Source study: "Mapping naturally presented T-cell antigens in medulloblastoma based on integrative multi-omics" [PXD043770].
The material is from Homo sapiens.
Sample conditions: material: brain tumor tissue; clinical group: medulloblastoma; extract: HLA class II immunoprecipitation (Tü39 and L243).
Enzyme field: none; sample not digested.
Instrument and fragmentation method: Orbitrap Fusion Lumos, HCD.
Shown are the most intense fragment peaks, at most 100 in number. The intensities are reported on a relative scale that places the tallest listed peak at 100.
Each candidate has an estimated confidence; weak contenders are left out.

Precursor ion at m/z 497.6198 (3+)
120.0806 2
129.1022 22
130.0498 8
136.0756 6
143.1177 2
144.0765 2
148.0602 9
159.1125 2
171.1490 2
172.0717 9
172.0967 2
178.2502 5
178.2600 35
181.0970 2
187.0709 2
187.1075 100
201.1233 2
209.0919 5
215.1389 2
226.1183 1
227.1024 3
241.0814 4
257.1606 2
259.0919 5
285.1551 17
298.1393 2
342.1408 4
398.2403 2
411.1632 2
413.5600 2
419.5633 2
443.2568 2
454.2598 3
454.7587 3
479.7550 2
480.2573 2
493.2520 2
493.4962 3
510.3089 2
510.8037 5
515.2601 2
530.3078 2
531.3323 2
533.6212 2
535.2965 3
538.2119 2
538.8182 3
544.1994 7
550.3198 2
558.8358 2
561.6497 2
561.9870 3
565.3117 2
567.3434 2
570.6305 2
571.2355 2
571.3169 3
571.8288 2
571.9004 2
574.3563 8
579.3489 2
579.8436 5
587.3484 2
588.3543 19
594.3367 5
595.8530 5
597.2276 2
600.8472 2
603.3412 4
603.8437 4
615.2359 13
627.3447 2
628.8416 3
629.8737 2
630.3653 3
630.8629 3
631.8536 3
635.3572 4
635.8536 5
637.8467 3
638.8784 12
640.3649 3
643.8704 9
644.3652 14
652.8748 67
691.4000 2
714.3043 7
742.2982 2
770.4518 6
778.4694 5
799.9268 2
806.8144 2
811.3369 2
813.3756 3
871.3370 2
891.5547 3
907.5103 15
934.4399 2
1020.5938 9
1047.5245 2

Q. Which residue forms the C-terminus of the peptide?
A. The residue is alanine (A).

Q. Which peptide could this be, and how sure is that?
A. {"NGLIHRKTVGVEPA": "99%"}

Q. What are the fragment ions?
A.
  144.0765 a2
  172.0717 b2
  187.1075 y2
  201.1233 internal TV
  209.0919 internal EP-18
  227.1024 internal EP
  257.1606 a3
  285.1551 b3
  298.1393 y3-18
  398.2403 b4
  510.3089 b9^2+
  530.3078 b10-17^2+
  535.2965 b5
  538.8182 b10^2+
  579.3489 b11-18^2+
  579.8436 b11-17^2+
  588.3543 b11^2+
  643.8704 b12-18^2+
  644.3652 b12-17^2+
  652.8748 b12^2+
  691.4000 b6